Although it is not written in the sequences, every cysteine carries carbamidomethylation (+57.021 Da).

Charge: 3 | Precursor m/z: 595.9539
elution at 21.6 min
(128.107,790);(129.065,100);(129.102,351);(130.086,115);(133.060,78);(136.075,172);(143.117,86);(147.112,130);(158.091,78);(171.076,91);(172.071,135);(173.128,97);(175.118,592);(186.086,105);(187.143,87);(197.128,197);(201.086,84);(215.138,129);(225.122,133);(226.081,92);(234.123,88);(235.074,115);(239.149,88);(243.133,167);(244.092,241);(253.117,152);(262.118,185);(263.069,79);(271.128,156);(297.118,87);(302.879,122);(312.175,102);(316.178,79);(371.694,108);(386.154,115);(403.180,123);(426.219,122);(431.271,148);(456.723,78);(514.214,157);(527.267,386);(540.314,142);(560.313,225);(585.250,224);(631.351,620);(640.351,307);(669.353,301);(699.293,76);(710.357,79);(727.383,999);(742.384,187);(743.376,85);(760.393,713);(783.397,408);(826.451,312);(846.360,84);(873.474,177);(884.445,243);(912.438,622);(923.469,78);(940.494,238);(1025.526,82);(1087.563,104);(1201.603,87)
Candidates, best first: {"[Acetyl]-LDDQANFNVSLTNHR": 0.90}
Molecular formula: C75H116N24O27 | Theoretical neutral mass: 1784.8442 Da | Mass error: -2.4 ppm | Explained intensity: 50% | Protein: Titin (Ttn, A2ASS6) | Organism: Mus musculus
Ion assignments: 128.107 -> a1, 158.091 -> y1-NH3, 175.118 -> y1, 186.086 -> internal AN, 187.143 -> internal LT-CO, 197.128 -> internal LT-H2O, 215.138 -> internal LT, 234.123 -> internal NF-CO, 243.133 -> a2, 244.092 -> internal DQ, 253.117 -> b2-H2O, 262.118 -> internal NF, 271.128 -> b2, 312.175 -> y2, 386.154 -> b3, 426.219 -> y3, 514.214 -> b4, 527.267 -> y4, 585.250 -> b5, 640.351 -> y5, 699.293 -> b6, 710.357 -> y6-NH3, 727.383 -> y6, 826.451 -> y7, 846.360 -> b7, 923.469 -> y8-NH3, 940.494 -> y8, 1087.563 -> y9, 1201.603 -> y10

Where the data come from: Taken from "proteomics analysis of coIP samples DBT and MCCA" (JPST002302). Source species: Mus musculus. The enzyme used for digestion was trypsin. How were the spectra acquired? On Q Exactive, using HCD.